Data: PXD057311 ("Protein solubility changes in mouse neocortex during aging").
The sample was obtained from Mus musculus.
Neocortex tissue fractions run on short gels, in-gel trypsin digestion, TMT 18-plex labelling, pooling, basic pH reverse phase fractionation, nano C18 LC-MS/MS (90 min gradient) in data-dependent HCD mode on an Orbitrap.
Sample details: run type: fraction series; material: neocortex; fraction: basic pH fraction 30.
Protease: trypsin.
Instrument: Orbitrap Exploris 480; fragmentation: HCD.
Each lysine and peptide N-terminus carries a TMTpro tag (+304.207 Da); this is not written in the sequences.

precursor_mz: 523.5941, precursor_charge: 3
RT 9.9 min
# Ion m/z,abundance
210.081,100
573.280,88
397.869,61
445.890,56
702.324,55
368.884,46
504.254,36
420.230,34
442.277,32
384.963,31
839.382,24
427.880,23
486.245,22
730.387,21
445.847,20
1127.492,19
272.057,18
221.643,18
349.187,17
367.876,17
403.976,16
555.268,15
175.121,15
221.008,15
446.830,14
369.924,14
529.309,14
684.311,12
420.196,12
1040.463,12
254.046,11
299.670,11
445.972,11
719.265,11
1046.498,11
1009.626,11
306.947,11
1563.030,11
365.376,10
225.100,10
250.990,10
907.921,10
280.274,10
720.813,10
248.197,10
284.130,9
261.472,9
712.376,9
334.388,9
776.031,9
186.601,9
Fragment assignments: y1 at 175.12 | y3 at 349.19 | y4 at 486.25 | y5 at 573.28 | y6 at 702.32 | y7 at 839.38 | y7(2+) at 420.20 | y9 at 1040.46 | y10 at 1127.49 | b1 at 442.28 | b1(2+) at 221.64 | b2 at 529.31 | b4 at 730.39 | y5-H2O at 555.27 | y6-H2O at 684.31 | b3-H2O(2+) at 299.67 | b4-H2O at 712.38
Best hit: HSSNHESHSSR
Reliability: 0.99
Mods: only the fixed ones; Formula: C56[13C]7H98N22[15N]2O23; Theoretical neutral mass: 1567.7412 Da; Precursor error: +12.3 ppm; Bond coverage: 8 of 10; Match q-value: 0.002; Residues whose order the peaks leave open: S3-N4